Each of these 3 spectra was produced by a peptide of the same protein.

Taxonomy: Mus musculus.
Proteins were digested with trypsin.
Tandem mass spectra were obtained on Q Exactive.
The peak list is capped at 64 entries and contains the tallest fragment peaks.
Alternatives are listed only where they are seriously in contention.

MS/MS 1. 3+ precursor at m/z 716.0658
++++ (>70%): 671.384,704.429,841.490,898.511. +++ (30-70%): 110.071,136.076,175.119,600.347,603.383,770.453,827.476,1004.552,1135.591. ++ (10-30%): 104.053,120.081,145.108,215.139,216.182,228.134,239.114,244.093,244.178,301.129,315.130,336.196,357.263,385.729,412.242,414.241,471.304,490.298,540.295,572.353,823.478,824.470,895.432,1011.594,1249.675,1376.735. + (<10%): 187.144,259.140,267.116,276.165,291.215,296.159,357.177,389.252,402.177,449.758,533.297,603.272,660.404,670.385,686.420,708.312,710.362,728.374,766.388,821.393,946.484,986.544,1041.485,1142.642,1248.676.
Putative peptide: (+144.10)-VLNEAVGALMYHTITLTR
ID confidence: secure
Matched peaks: 175.119 = y1, 276.165 = y2, 389.252 = y3, 490.298 = y4, 603.383 = y5, 704.429 = y6, 841.490 = y7, 1004.552 = y8, 1135.591 = y9, 1248.676 = y10, 1376.735 = y12, 244.178 = b1, 357.263 = b2, 471.304 = b3, 600.347 = b4, 671.384 = b5, 770.453 = b6, 827.476 = b7, 898.511 = b8, 1011.594 = b9, 1142.642 = b10, 986.544 = b17 2+, 259.140 = y2-NH3, 686.420 = y6-H2O, 823.478 = y7-H2O, 824.470 = y7-NH3, 412.242 = y7-H2O 2+, 216.182 = a1, 572.353 = a4, 187.144 = TI-CO internal, 215.139 = TI internal, 228.134 = LN internal, 239.114 = HT internal, 244.093 = NE internal, 301.129 = YH internal, 315.130 = NEA internal, 357.177 = LNE internal, 402.177 = YHT internal, 104.053 = imm. M, 110.071 = imm. H, 136.076 = imm. Y, 145.108 = whole tag, 1249.675 = y10 13C

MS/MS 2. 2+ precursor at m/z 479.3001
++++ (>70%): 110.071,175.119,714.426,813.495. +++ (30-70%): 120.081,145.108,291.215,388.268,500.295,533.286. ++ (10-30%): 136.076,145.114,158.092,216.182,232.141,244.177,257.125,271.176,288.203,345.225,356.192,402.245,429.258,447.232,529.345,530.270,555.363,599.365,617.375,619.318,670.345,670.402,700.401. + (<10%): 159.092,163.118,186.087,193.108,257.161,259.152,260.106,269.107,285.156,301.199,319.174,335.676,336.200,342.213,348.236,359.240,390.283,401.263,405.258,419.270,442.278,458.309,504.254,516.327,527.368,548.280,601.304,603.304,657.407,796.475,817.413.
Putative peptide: (+144.10)-VGQAVALR
ID confidence: secure
Matched peaks: 175.119 = y1, 288.203 = y2, 359.240 = y3, 458.309 = y4, 529.345 = y5, 657.407 = y6, 714.426 = y7, 244.177 = b1, 301.199 = b2, 429.258 = b3, 500.295 = b4, 599.365 = b5, 670.402 = b6, 158.092 = y1-NH3, 271.176 = y2-NH3, 342.213 = y3-NH3, 216.182 = a1, 401.263 = a3, 257.125 = GQA internal, 356.192 = GQAV internal, 145.108 = whole tag

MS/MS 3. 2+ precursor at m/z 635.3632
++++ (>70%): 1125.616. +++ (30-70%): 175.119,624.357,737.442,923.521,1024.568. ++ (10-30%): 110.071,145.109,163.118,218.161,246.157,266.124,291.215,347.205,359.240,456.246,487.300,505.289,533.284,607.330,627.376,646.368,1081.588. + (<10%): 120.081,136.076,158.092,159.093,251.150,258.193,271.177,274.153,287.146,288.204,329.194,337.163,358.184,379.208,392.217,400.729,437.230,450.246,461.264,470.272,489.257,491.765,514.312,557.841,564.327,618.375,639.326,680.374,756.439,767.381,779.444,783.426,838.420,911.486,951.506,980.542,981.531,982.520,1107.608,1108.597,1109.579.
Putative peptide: (+144.10)-TTWLHQALR
ID confidence: secure
Matched peaks: 175.119 = y1, 288.204 = y2, 359.240 = y3, 487.300 = y4, 624.357 = y5, 737.442 = y6, 923.521 = y7, 1024.568 = y8, 246.157 = b1, 347.205 = b2, 533.284 = b3, 646.368 = b4, 783.426 = b5, 392.217 = b5 2+, 911.486 = b6, 456.246 = b6 2+, 982.520 = b7, 491.765 = b7 2+, 158.092 = y1-NH3, 271.177 = y2-NH3, 470.272 = y4-NH3, 607.330 = y5-NH3, 329.194 = b2-H2O, 218.161 = a1, 505.289 = a3, 618.375 = a4, 251.150 = LH internal, 266.124 = HQ internal, 337.163 = HQA internal, 379.208 = LHQ internal, 437.230 = WLH internal, 450.246 = LHQA internal, 110.071 = imm. H, 159.093 = imm. W, 145.109 = whole tag

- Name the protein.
  C-terminal-binding protein 1 (Ctbp1, O88712).

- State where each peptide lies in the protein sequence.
  VLNEAVGALMYHTITLTR (66-83), TTWLHQALR (143-151), VGQAVALR (185-192).

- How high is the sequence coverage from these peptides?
  Sequence coverage: 35/441 residues, 8%.